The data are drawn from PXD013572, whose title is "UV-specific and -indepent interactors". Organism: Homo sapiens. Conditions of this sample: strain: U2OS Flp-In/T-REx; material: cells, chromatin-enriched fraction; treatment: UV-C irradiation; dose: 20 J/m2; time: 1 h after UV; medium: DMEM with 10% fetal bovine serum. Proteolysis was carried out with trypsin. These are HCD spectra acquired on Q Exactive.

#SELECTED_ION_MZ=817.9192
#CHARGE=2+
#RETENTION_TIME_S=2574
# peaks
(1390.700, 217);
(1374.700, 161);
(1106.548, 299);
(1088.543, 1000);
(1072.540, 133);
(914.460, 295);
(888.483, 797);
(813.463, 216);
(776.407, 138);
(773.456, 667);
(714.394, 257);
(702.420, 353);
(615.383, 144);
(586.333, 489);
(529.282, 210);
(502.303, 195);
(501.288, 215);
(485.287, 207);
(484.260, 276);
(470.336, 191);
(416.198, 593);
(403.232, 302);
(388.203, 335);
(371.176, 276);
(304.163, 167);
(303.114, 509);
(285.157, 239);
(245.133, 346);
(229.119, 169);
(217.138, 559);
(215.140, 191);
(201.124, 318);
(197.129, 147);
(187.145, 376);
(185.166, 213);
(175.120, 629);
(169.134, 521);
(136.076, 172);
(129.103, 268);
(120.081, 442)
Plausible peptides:
- IMGNIW(+31.99)DASLVVER (probable, 90%)
Mods: dioxidation on W6
Molecular formula: C71H115N19O23S
Precursor mass error: +6.4 ppm
Cleavages seen: 11 of 13
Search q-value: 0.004
From protein: Nuclear pore complex protein Nup155 (NUP155, O75694)
Location: 673-686
Protein's organism: Homo sapiens
Neutral mass: 1633.824 Da
Order not shown by the fragments: I1-M2, G3-N4
Peaks accounted for:
mz,ion
175.12,y1
201.12,internal SL
217.14,a2
229.12,internal VE
245.13,b2
285.16,internal GNI
303.11,internal MGN
304.16,y2
388.20,a4
403.23,y3
416.20,b4
501.29,a5
502.30,y4
529.28,b5
615.38,y5
702.42,y6
773.46,y7
888.48,y8
1088.54,y9-H2O
1106.55,y9
1390.70,y12